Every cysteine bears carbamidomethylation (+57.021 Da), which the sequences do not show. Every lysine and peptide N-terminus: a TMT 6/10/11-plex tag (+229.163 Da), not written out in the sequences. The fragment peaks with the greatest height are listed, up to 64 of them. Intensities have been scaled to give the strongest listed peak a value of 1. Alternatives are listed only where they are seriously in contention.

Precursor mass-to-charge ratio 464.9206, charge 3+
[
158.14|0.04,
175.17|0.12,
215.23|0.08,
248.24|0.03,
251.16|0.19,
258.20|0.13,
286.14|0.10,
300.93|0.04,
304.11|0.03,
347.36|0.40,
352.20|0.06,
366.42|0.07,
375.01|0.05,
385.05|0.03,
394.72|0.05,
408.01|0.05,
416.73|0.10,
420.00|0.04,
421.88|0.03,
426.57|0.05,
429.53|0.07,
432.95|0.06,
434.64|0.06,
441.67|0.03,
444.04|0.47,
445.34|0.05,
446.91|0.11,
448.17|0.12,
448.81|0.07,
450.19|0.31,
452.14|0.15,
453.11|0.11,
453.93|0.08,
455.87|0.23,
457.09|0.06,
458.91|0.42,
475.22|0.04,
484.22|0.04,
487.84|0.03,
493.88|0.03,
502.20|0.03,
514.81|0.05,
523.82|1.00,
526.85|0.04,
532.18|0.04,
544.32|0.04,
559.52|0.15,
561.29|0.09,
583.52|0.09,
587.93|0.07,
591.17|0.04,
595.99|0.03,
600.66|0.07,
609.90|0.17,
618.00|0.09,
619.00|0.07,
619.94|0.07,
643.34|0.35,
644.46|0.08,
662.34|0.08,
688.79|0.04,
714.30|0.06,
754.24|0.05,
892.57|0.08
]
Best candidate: RDVMTVDATR
Confidence: 0.99
Runners-up: nothing close
PTMs: only the fixed ones
Elemental formula: C54[13C]4H102N17[15N]O19S
Calculated monoisotopic mass: 1391.7394 Da
Precursor error: +0.4 ppm
Intensity explained: 44%
Protein match: Uncharacterized protein (PAPYR_10404, A0ABQ8U614)
Protein's organism: Paratrimastix pyriformis
Observed mass: 1391.740 Da
What each peak is:
523.82 → b7 2+
458.91 → precursor-H2O 3+
347.36 → y3
251.16 → b2 2+
609.90 → b9 2+
559.52 → b8 2+
258.20 → y2-H2O
175.17 → y1
446.91 → y8 2+
416.73 → b5 2+
561.29 → y5
583.52 → b3-NH3
892.57 → y8
662.34 → y6
158.14 → y1-NH3

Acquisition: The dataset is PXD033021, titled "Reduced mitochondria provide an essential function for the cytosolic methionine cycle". Organism: Paratrimastix pyriformis. The sample: material: cells; tmt channels: differential centrifugation subcellular fractions (LOPIT). Proteins were proteolysed with trypsin. Acquisition: CID on Orbitrap Fusion. The fragment scans are low resolution (about ±0.5 m/z).